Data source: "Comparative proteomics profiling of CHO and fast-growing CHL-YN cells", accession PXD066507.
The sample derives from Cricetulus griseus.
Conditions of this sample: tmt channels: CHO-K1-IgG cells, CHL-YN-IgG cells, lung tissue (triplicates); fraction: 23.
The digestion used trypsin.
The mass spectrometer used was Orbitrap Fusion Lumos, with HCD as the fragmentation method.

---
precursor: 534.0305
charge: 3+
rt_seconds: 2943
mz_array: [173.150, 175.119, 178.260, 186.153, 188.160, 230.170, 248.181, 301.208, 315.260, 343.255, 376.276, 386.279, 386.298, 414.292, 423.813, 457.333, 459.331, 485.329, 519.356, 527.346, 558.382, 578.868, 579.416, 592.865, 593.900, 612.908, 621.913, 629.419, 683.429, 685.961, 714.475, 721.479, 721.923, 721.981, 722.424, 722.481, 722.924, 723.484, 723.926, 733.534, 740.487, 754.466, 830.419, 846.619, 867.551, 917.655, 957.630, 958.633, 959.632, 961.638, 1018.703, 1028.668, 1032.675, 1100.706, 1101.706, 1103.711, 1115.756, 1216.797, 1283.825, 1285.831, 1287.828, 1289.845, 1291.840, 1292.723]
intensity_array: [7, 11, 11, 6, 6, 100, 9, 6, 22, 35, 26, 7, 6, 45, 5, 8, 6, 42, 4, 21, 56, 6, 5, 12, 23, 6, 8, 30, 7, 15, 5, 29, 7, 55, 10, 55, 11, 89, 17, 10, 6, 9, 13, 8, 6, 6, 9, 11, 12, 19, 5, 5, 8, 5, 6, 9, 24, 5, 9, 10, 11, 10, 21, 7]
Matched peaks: 230.17 is intact tag, 315.26 is a1, 343.26 is b1, 376.28 is y1, 386.30 is a2, 414.29 is b2, 423.81 is y3++, 457.33 is a3, 459.33 is y4++, 485.33 is b3, 558.38 is y6++, 593.90 is y7++, 612.91 is b8++, 629.42 is y8++, 683.43 is b5, 733.53 is y2, 740.49 is PTALK[TMT6plex] internal, 754.47 is b6, 846.62 is y3, 867.55 is b7, 917.66 is y4, 1018.70 is y5, 1115.76 is y6
Putative IDs: {"[TMT6plex]-LAAPTALK[TMT6plex]K[TMT6plex]": 0.99}
Modifications: a TMT 6/10/11-plex tag on the N-terminus, a TMT 6/10/11-plex tag on K8 and a TMT 6/10/11-plex tag on K9; Chemical formula: C66[13C]12H137N14[15N]3O17; Calculated monoisotopic mass: 1599.0692 Da; Explained intensity: 46%; Cleavages seen: 8 of 8; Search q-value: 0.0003; Observed mass: 1599.070 Da; Order not shown by the fragments: none